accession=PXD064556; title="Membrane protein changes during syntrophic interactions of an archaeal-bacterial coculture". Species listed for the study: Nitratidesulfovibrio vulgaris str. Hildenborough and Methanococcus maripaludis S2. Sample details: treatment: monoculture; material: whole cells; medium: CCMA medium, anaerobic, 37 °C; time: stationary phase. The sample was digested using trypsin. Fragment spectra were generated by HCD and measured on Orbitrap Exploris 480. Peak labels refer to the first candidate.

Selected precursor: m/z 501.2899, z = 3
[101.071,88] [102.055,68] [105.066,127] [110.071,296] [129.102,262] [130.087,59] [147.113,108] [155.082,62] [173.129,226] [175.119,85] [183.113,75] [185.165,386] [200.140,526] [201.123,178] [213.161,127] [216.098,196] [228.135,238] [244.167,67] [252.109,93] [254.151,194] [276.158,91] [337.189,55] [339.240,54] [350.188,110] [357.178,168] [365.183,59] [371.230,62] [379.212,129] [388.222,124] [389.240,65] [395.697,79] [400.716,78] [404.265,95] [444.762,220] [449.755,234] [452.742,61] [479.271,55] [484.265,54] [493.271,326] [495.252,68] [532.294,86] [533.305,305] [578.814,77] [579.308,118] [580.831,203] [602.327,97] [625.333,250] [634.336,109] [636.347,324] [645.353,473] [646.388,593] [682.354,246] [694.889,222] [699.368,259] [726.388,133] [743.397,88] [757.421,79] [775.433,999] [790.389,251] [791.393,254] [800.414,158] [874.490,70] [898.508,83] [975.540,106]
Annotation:
147.113  y1
276.158  y2
389.240  y3
874.490  y7
975.540  y8
580.831  y10^2
645.353  y11^2
694.889  y12^2
213.161  b2
743.397  b7
129.102  y1-18
130.087  y1-17
371.230  y3-18
479.271  y8-18^2
636.347  y11-18^2
185.165  a2
102.055  immonium E
Best hit: LVEGKTDEKIIEK
Estimated confidence: confident
Modified residues: none | Chemical formula: C66H116N16O23 | Monoisotopic mass: 1500.8399 Da | Backbone bonds with an ion: 9 of 12 | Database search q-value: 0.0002 | Protein's organism: Methanococcus maripaludis
Likely interfering peptide: NLEIEKTR/2 at m/z 501.79, with y1 175.119, b2 228.135, b3 357.178, y3 404.265, y4 533.305, y5 646.388, y6 775.433